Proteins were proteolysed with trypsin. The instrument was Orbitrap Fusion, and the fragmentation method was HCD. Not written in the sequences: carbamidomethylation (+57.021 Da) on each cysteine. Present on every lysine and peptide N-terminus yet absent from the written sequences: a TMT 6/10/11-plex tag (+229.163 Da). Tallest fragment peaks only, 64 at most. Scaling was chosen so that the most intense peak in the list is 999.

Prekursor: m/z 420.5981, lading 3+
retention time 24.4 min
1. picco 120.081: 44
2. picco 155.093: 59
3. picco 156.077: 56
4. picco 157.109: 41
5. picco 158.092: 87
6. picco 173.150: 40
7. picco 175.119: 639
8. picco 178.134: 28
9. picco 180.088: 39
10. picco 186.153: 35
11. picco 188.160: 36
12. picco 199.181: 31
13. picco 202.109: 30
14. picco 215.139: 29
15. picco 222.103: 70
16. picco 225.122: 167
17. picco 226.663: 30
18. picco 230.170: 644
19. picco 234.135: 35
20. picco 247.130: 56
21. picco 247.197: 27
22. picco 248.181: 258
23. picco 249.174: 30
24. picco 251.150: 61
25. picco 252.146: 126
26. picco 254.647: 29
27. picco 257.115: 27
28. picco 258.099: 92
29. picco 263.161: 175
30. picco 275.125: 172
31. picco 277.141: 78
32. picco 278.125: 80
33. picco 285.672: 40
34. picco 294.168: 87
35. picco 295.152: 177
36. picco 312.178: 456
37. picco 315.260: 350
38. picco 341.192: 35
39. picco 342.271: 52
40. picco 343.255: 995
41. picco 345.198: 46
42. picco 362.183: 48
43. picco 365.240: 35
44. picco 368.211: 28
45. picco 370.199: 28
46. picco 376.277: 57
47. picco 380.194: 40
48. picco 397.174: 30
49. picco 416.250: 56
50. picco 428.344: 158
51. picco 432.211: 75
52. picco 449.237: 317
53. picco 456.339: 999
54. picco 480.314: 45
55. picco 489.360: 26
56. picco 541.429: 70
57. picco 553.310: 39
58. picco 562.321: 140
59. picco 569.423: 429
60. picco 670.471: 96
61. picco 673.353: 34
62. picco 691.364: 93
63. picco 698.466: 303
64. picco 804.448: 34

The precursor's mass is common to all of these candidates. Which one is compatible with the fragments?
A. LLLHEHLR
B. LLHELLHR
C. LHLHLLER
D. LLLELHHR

D, i.e. LLLELHHR.

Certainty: almost certain, 99%
Peak annotations:
* 175.12 = y1
* 312.18 = y2
* 449.24 = y3
* 225.12 = y3^2
* 562.32 = y4
* 691.36 = y5
* 804.45 = y6
* 343.26 = b1
* 456.34 = b2
* 569.42 = b3
* 698.47 = b4
* 157.11 = y1-H2O
* 158.09 = y1-NH3
* 294.17 = y2-H2O
* 295.15 = y2-NH3
* 432.21 = y3-NH3
* 673.35 = y5-H2O
* 315.26 = a1
* 428.34 = a2
* 541.43 = a3
* 670.47 = a4
* 247.13 = internal-HH-CO
* 251.15 = internal-LH
* 275.13 = internal-HH
* 362.18 = internal-ELH-H2O
* 380.19 = internal-ELH
* 230.17 = cleaved tag